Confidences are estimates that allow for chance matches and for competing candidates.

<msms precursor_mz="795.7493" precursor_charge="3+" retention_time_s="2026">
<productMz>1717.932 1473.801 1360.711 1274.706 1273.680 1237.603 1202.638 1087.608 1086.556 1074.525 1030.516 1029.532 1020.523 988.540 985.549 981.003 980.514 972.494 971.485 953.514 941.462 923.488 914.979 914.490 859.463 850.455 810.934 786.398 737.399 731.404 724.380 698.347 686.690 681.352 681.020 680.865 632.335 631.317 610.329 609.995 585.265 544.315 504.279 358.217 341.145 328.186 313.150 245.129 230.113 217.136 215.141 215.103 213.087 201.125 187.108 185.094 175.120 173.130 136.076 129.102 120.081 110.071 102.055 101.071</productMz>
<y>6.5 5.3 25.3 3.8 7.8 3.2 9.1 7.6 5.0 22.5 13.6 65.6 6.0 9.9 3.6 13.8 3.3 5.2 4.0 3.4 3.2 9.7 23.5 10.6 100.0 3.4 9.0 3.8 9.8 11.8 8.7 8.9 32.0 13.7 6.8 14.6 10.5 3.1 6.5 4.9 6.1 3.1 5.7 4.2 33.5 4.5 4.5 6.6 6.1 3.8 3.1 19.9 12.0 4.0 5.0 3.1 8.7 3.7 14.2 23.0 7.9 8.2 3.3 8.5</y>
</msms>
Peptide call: VDIPDQPFISADVEKVQTVER
Estimated confidence: very high
Modifications: none | Mass error: +1.6 ppm | Share of listed intensity explained: 78% | Cleavages seen: 16 of 20 | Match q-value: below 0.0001 | Organism: Akkermansia muciniphila | Precursor neutral mass: 2384.226 Da
Matched peaks: 859.463 y15²⁺, 1029.532 y18²⁺, 341.145 internal-PDQ, 686.690 y18³⁺, 1360.711 y12, 914.979 y16-NH3²⁺, 215.103 b2, 680.865 y12²⁺, 981.003 y17²⁺, 213.087 internal-PD, 731.404 y6, 914.490 y16-H2O²⁺, 632.335 y5, 988.540 y8, 737.399 y13²⁺, 923.488 y16²⁺, 1202.638 y10, 810.934 y14²⁺, 698.347 internal-PDQPFI, 724.380 y19³⁺, 175.120 y1, 101.071 Imm-Q, 120.081 Imm-F, 1273.680 y11, 1087.608 y9, 245.129 internal-PF, 1717.932 y15, 230.113 internal-QT, 585.265 internal-PDQPF, 1020.523 y18-H2O²⁺, 504.279 y4, 1473.801 y13, 972.494 y17-NH3²⁺, 187.108 a2, 328.186 b3, 201.125 internal-IS, 217.136 internal-PF-CO, 173.130 internal-IS-CO, 850.455 y15-H2O²⁺, 102.055 Imm-E, 185.094 internal-PD-CO, 544.315 y9²⁺

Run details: Taxon: Akkermansia muciniphila ATCC BAA-835. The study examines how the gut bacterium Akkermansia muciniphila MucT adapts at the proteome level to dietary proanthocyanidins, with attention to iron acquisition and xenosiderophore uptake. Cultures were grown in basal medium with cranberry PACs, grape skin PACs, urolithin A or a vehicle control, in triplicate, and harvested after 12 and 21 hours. Sample details: strain: MucT (ATCC BAA-835); material: cells; medium: basal medium; treatment: vehicle control; time: 12 h. Digest: trypsin. The spectra come from Orbitrap Exploris 480, and fragmentation was by HCD.